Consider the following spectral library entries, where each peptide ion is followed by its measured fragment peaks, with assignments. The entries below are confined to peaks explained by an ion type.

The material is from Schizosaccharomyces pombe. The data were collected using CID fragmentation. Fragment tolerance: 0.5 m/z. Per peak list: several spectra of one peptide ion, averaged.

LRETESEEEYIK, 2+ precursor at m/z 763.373
423.20 / 23% [y3], 534.30 / 16% [y4-H2O], 629.40 / 35% [b5], 681.50 / 30% [y5], 716.60 / 44% [b6],
717.40 / 20% [b6 iso1], 754.20 / 61% [precursor-H2O++], 845.40 / 47% [b7], 897.30 / 32% [y7], 974.60 / 68% [b8],
975.50 / 18% [b8 iso1], 1103.50 / 100% [b9], 1104.60 / 38% [b9 iso1], 1238.60 / 20% [y10-H2O or a10], 1256.60 / 22% [y10],
1266.40 / 100% [b10], 1267.50 / 59% [b10 iso1], 1379.40 / 97% [b11]
Match confidence: confident

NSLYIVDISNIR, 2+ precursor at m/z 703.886
288.20 / 24% [y2], 402.40 / 59% [y3], 478.20 / 24% [b4], 489.30 / 77% [y4], 585.20 / 35% [y5-NH3],
591.40 / 28% [b5], 602.50 / 27% [y5], 690.30 / 53% [b6], 694.60 / 70% [precursor-H2O++], 717.40 / 58% [y6],
816.40 / 100% [y7], 918.50 / 43% [b8], 929.60 / 74% [y8], 1005.40 / 60% [b9], 1092.50 / 48% [y9]
Match confidence: confident

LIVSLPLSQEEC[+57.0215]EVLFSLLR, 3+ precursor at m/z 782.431
288.40 / 11% [y2], 401.40 / 9% [y3], 488.40 / 31% [y4], 508.40 / 15% [b5-H2O], 526.30 / 16% [b5],
635.50 / 53% [y5], 748.70 / 32% [y6], 749.70 / 14% [y6 iso1], 847.60 / 8% [y7], 856.10 / 69% [b15++],
910.60 / 100% [y15++], 929.70 / 32% [b16++], 964.30 / 27% [b17-H2O++], 973.50 / 28% [b17++], 1010.90 / 18% [y17++],
1020.70 / 34% [b18-H2O++], 1030.00 / 15% [b18++], 1060.50 / 18% [y18++]
Match confidence: confident

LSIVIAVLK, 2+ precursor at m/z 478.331
173.10 / 7% [a2], 201.30 / 12% [b2], 296.20 / 14% [b3-H2O], 359.20 / 12% [y3], 378.50 / 22% [y7++],
385.30 / 10% [a4], 395.30 / 5% [b4-H2O], 430.20 / 15% [y4], 469.00 / 62% [precursor-H2O++], 543.50 / 27% [y5],
642.50 / 64% [y6], 643.40 / 7% [y6 iso1], 755.50 / 100% [y7], 756.60 / 10% [y7 iso1], 791.60 / 6% [b8-H2O],
842.60 / 8% [y8]
Match confidence: confident

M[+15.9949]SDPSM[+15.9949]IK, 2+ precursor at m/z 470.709
235.00 / 22% [b2], 260.10 / 5% [y2], 296.30 / 14% [y5++], 350.10 / 24% [b3], 388.20 / 9% [y7-H2O++],
407.20 / 12% [y3], 494.40 / 6% [y4], 591.30 / 100% [y5], 592.40 / 16% [y5 iso1], 689.40 / 11% [y6-NH3],
690.50 / 5% [y6-NH3 iso1], 706.40 / 30% [y6], 707.40 / 6% [y6 iso1], 793.50 / 8% [y7], 794.40 / 10% [b7]
Match confidence: confident

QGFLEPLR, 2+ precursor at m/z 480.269
168.00 / 12% [b2-H2O], 175.00 / 6% [y1], 315.20 / 8% [b3-H2O], 333.20 / 9% [b3], 385.30 / 100% [y3],
386.30 / 16% [y3 iso1], 496.30 / 5% [y4-H2O], 514.30 / 41% [y4], 515.40 / 8% [y4 iso1], 557.40 / 14% [b5-H2O],
558.20 / 17% [b5-NH3], 627.40 / 23% [y5], 628.40 / 5% [y5 iso1], 774.50 / 25% [y6], 775.60 / 8% [y6 iso1]
Match confidence: confident